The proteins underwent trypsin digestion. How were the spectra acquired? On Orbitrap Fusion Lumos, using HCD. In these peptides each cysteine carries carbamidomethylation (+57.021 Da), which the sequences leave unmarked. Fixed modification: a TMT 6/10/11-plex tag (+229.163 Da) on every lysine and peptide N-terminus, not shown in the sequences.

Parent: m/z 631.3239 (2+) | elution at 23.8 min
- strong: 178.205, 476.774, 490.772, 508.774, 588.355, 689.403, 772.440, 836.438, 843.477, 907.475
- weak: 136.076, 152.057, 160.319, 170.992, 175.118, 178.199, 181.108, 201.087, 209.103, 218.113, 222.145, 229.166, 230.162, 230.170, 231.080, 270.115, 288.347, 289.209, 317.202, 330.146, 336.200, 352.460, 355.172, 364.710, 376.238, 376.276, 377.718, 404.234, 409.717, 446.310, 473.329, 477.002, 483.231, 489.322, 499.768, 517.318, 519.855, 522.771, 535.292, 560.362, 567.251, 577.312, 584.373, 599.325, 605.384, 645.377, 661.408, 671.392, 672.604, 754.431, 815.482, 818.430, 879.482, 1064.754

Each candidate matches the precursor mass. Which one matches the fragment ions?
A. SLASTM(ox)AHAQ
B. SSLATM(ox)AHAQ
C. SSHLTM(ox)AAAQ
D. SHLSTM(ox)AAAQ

B
Ion types: b and y; matched: 8 for A, 10 for B, 4 for C and 3 for D.

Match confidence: 0.99
Fragment matches:
201.087: y(2)-NH3
218.113: y(2)
230.170: whole tag
289.209: a(1)
317.202: b(1)
355.172: y(3)
376.238: a(2)
404.234: b(2)
489.322: a(3)
517.318: b(3)
522.771: b(8)++
560.362: a(4)
588.355: b(4)
599.325: precursor-CH4SO++
661.408: a(5)
671.392: b(5)-H2O
689.403: b(5)
772.440: b(6)-CH4SO
818.430: b(6)-H2O
836.438: b(6)
843.477: b(7)-CH4SO
879.482: a(7)
907.475: b(7)